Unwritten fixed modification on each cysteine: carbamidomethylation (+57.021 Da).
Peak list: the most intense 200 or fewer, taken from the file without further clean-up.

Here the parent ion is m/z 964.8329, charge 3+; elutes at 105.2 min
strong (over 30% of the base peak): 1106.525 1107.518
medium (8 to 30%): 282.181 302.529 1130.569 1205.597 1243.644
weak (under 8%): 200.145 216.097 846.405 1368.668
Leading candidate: SGAATVSEVSALGIPALYVPYSVGNGEQR
Confidence: 90%
Competing matches: -
Modified residues: none | Monoisotopic mass: 2891.4665 Da | Mass error: +3.6 ppm | Explained intensity: 72% | Backbone bonds with an ion: 7 of 28 | Order not shown by the fragments: S1-A3, A4-G13, P15-L17, P20-Y21, S22-R29
Interpreted peaks:
* 846.405 = y8
* 1106.525 = y10
* 1205.597 = y11
* 1368.668 = y12
* 216.097 = b3
* 1130.569 = b13
* 1243.644 = b14
* 282.181 = internal-IPA

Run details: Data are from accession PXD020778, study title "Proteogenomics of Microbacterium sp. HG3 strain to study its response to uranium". This one is from Microbacterium sp. Sample conditions: strain: HG3. Proteolytic enzyme: trypsin. Which instrument? Q Exactive HF.